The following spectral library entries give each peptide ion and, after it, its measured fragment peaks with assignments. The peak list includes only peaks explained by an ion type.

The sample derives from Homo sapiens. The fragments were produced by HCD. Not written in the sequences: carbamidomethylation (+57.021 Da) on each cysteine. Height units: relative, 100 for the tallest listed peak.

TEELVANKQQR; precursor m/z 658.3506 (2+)
102.055 -> I=4.1 [immonium E]
175.118 -> I=9.9 [y_1]
203.102 -> I=50.8 [a_2]
215.139 -> I=4.6 [EL-CO internal]
231.097 -> I=69.2 [b_2]
243.135 -> I=5.3 [EL internal]
259.094 -> I=6.4 [EE internal]
303.177 -> I=4.9 [y_2]
342.132 -> I=6.3 [b_3-H2O]
342.204 -> I=3.4 [ELV internal]
360.139 -> I=97.7 [b_3]
422.241 -> I=9.9 [y_7++]
431.233 -> I=10.9 [y_3]
445.226 -> I=8.4 [a_4]
473.223 -> I=36.7 [b_4]
478.787 -> I=15.6 [y_8++]
498.260 -> I=2.0 [b_9-H2O++]
543.304 -> I=24.3 [y_9++]
559.330 -> I=7.8 [y_4]
572.293 -> I=8.4 [b_5]
607.824 -> I=10.0 [y_10++]
649.839 -> I=22.7 [parent-NH3++]
673.372 -> I=32.1 [y_5]
744.409 -> I=100.0 [y_6]
843.479 -> I=71.4 [y_7]
956.561 -> I=30.1 [y_8]
1085.603 -> I=33.1 [y_9]
Confidence in the match: confident

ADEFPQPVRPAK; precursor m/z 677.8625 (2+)
101.071 -> I=5.6 [immonium Q]
102.055 -> I=10.3 [immonium E]
120.080 -> I=11.3 [immonium F]
129.103 -> I=5.3 [y_1-H2O]
147.113 -> I=2.7 [y_1]
159.077 -> I=5.0 [a_2]
187.071 -> I=34.4 [b_2]
198.124 -> I=6.1 [PQ-CO internal]
218.149 -> I=2.4 [y_2]
226.118 -> I=22.8 [PQ internal]
245.078 -> I=6.3 [DE internal]
249.125 -> I=4.7 [EF-CO internal]
277.118 -> I=2.8 [EF internal]
288.120 -> I=5.8 [a_3]
315.205 -> I=8.2 [y_3]
316.114 -> I=70.7 [b_3]
446.772 -> I=35.6 [y_8++]
463.180 -> I=8.4 [b_4]
520.309 -> I=10.5 [y_9++]
584.824 -> I=2.5 [y_10++]
667.425 -> I=46.0 [y_6]
892.536 -> I=100.0 [y_8]
Confidence in the match: confident

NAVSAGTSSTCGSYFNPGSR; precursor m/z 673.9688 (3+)
120.081 -> I=27.7 [immonium F]
133.043 -> I=21.1 [immonium C(cam)]
136.076 -> I=48.5 [immonium Y]
158.093 -> I=49.6 [a_2]
169.098 -> I=13.7 [VS-H2O internal]
175.119 -> I=32.6 [y_1]
186.088 -> I=58.0 [b_2]
187.108 -> I=17.2 [VS internal]
212.104 -> I=15.0 [NP internal]
268.129 -> I=6.7 [b_3-NH3]
285.156 -> I=41.9 [b_3]
354.178 -> I=6.5 [b_4-H2O]
372.188 -> I=11.6 [b_4]
399.199 -> I=11.4 [y_4-NH3]
416.226 -> I=83.9 [y_4]
530.269 -> I=51.8 [y_5]
677.337 -> I=100.0 [y_6]
840.399 -> I=51.1 [y_7]
927.437 -> I=31.2 [y_8]
984.453 -> I=83.0 [y_9]
1144.484 -> I=46.6 [y_10]
1245.532 -> I=17.0 [y_11]
1332.563 -> I=13.1 [y_12]
1419.589 -> I=6.8 [y_13]
Confidence in the match: confident

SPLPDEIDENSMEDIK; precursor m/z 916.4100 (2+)
129.103 -> I=21.6 [y_1-H2O]
130.087 -> I=15.5 [y_1-NH3]
147.113 -> I=36.0 [y_1]
157.098 -> I=51.5 [a_2]
185.093 -> I=100.0 [b_2]
213.088 -> I=21.6 [PD internal]
260.197 -> I=31.1 [y_2]
280.167 -> I=12.1 [b_3-H2O]
298.177 -> I=41.5 [b_3]
342.130 -> I=38.1 [PDE internal]
375.223 -> I=8.4 [y_3]
455.215 -> I=12.8 [LPDE internal]
722.346 -> I=8.1 [y_6]
767.834 -> I=79.9 [y_13++]
824.372 -> I=21.6 [y_14++]
836.378 -> I=11.4 [y_7]
907.424 -> I=7.6 [parent-H2O++]
965.422 -> I=13.8 [y_8]
1080.450 -> I=37.2 [y_9]
1193.543 -> I=19.0 [y_10]
1322.576 -> I=11.3 [y_11]
1437.609 -> I=15.7 [y_12]
1534.660 -> I=98.8 [y_13]
1647.739 -> I=10.1 [y_14]
Confidence in the match: probable